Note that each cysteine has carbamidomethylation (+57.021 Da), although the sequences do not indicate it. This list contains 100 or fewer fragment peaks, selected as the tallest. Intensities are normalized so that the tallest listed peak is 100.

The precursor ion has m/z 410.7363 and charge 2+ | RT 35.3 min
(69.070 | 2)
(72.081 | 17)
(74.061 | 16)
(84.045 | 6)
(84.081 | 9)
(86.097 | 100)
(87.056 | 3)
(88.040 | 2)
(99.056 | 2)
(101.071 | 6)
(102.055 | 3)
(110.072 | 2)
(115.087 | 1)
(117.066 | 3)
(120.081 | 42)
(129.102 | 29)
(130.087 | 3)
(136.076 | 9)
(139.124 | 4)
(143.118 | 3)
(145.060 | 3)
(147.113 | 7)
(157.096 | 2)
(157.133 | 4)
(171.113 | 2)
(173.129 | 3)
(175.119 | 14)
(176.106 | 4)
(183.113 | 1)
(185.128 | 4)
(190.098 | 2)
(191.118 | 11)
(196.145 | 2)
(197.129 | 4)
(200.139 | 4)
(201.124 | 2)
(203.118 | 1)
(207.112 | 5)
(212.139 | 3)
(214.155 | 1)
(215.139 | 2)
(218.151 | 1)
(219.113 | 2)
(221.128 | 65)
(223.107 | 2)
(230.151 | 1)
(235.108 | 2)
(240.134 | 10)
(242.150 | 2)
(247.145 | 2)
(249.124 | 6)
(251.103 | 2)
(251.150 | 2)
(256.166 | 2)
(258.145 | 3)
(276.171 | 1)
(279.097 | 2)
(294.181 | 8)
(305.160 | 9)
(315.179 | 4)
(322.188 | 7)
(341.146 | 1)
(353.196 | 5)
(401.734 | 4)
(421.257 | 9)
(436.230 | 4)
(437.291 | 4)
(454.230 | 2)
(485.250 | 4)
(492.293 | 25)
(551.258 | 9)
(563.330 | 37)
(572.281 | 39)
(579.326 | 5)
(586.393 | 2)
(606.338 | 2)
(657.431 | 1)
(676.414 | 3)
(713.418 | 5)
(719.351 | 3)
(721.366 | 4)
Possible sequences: {"GSIAAVFR": "99%"}
Elemental formula: C37H61N11O10; Bond coverage: 6 of 7; Protein: Exocyst complex protein EXO70 (SMACR_01850, A0A8S9A795); Position in protein: 657-664; Species: Sordaria macrospora; Order not fixed by the main ion series: G1-S2
Fragment annotation:
86.097  imm. L/I
120.081  imm. F
563.330  y5+
492.293  y4+
72.081  imm. V
175.119  y1+
240.134  b3-H2O+
305.160  y2-NH3+
421.257  y3+
322.188  y2+
401.734  precursor-H2O++
185.128  internal IA
157.133  internal IA-CO
258.145  b3+
117.066  a2+
143.118  internal AV-CO
173.129  internal SI-CO
676.414  y6+
145.060  b2+
256.166  internal IAA
247.145  internal VF
201.124  internal SI
171.113  internal AV
242.150  internal AAV
230.151  a3+
183.113  internal SI-H2O

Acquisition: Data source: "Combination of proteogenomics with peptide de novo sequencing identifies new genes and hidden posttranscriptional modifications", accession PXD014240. Organism: Sordaria macrospora. The peptides result from digestion with trypsin.